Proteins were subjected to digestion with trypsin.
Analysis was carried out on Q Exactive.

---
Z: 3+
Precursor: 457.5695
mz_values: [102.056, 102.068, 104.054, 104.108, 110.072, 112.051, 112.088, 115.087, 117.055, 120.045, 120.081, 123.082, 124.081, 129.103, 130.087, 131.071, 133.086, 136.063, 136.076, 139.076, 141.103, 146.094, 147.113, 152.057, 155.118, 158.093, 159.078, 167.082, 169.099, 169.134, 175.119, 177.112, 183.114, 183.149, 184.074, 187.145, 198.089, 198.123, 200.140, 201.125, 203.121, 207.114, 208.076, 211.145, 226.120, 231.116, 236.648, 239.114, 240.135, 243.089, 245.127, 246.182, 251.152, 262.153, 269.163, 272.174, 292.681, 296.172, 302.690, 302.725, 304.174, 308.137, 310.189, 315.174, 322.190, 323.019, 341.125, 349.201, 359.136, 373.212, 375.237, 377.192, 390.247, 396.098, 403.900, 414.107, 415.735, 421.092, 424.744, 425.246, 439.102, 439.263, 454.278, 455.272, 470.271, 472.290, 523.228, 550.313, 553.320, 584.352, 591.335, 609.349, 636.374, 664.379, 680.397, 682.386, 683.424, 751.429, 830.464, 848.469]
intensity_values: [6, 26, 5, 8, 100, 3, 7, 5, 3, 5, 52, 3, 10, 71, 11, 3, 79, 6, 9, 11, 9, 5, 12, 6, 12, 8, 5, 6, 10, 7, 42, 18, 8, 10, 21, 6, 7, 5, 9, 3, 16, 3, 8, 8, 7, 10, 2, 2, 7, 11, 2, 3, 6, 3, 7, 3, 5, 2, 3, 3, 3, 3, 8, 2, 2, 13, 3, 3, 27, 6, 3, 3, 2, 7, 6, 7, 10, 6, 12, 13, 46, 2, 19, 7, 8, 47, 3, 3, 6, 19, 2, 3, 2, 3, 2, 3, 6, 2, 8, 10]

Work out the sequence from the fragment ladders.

Precursor neutral mass is 1369.687 Da (m/z 457.5695, charge state 3+).

The y series is read from the C-terminus and starts from water plus a proton (19.018):
y1 175.119: +156.101 = R
y2 262.153: +87.034 = S
y3 375.237: +113.084 = L/I
y4 472.290: +97.053 = P
y5 609.349: +137.059 = H
y6 680.397: +71.048 = A
y7 751.429: +71.032 = A
y8 848.469: +97.040 = P
Delta (MH+ - last y): 522.22 = a stretch that the mass alone does not identify

b series, reading in from the N-terminus, initial value a proton (1.007):
b2 200.140: +199.133 = a gap (could be A + K, in either order)
b? 523.228: +323.088 = a gap (could be C(+57.02) + Y, in either order)

Partial sequence: {199.133}{323.088}PAAHPLSR. Mass does not tell L from I, so L stands for either.

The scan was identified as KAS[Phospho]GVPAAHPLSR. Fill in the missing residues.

KA weighs 199.132, for the gap of 199.133.
S[Phospho]GV weighs 323.088, for the gap of 323.088.
Whole peptide: calculated 1369.687 Da, measured 1369.687.

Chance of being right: 99%
Fragment ions:
110.072 → immonium H
112.088 → immonium R-NH3
158.093 → y1-NH3
175.119 → y1
183.114 → b2-NH3
184.074 → b3²⁺
200.140 → b2
236.648 → y4²⁺
240.135 → internal PAA
245.127 → y2-NH3
262.153 → y2
269.163 → b3-H3PO4
296.172 → y5-H2O²⁺
375.237 → y3
377.192 → internal PAAH
415.735 → y8-H2O²⁺
424.744 → y8²⁺
425.246 → b5-H3PO4
454.278 → y4-H2O
472.290 → y4
523.228 → b5
591.335 → y5-H2O
609.349 → y5
664.379 → b8-H3PO4
680.397 → y6
751.429 → y7
830.464 → y8-H2O
848.469 → y8